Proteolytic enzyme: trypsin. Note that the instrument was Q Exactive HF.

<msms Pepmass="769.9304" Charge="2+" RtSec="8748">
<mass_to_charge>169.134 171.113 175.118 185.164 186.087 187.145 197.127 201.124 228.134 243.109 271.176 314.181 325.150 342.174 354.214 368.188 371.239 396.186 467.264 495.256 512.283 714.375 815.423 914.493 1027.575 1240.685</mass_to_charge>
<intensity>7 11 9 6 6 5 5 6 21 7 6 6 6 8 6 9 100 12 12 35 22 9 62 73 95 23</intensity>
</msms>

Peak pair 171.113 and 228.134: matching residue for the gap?
Here the gap is 57.021, a match for glycine (G) with its residue mass of 57.021.

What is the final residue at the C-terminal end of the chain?
R, arginine.

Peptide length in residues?
15 residues.

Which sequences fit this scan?
GLGANVIVTEVDPVR (0.99)

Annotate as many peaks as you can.
175.118 = y1 | 371.239 = y3 | 714.375 = y6 | 815.423 = y7 | 914.493 = y8 | 1027.575 = y9 | 1240.685 = y11 | 171.113 = b2 | 228.134 = b3 | 512.283 = b6 | 354.214 = y3-NH3 | 396.186 = b5-NH3 | 495.256 = b6-NH3 | 169.134 = int. PV-CO | 186.087 = int. AN | 197.127 = int. PV | 201.124 = int. VT | 243.109 = int. GAN | 342.174 = int. GANV

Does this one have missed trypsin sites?
There are none.

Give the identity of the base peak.
The annotation at m/z 371.239 is y3, which stands for the last 3 residues (PVR), charge 1+.

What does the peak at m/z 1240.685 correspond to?
Ion: y11. m/z: 1240.685. Corresponds to the last 11 residues (NVIVTEVDPVR), charge 1+.